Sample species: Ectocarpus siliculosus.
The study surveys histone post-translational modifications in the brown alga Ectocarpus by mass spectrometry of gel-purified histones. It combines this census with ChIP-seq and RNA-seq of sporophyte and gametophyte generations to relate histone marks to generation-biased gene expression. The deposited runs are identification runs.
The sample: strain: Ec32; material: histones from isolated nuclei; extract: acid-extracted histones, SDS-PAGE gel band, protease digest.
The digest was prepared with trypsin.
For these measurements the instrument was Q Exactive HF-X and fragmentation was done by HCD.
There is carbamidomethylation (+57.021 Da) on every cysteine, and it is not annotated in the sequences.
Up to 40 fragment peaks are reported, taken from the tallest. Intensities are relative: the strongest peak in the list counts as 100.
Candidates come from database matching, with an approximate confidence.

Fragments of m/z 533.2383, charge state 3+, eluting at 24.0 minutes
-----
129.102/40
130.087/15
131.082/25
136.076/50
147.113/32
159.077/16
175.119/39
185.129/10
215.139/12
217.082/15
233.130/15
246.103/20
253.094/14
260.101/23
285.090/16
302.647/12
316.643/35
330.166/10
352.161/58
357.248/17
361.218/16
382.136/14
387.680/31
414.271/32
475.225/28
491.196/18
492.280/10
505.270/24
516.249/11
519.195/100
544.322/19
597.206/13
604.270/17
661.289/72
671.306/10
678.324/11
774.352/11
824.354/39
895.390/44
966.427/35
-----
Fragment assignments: 175.119 = y1, 475.225 = y4, 604.270 = y5, 661.289 = y6, 824.354 = y7, 895.390 = y8, 966.427 = y9, 253.094 = b2, 382.136 = b3, 519.195 = b4, 260.101 = b4++, 316.643 = b5++, 352.161 = b6++, 774.352 = b7, 387.680 = b7++, 491.196 = a4, 185.129 = int IA, 136.076 = imm(Y)
Likeliest peptide: HDEHIAAYGEGNER
Est. probability: 99%
Alternative assignments: nothing close
Modified residues: none | Chemical formula: C66H96N22O25 | Intensity explained: 62% | Cleavages seen: 10 of 13 | Measured neutral mass: 1596.693 Da | Order taken from the database: H1-D2, G11-E13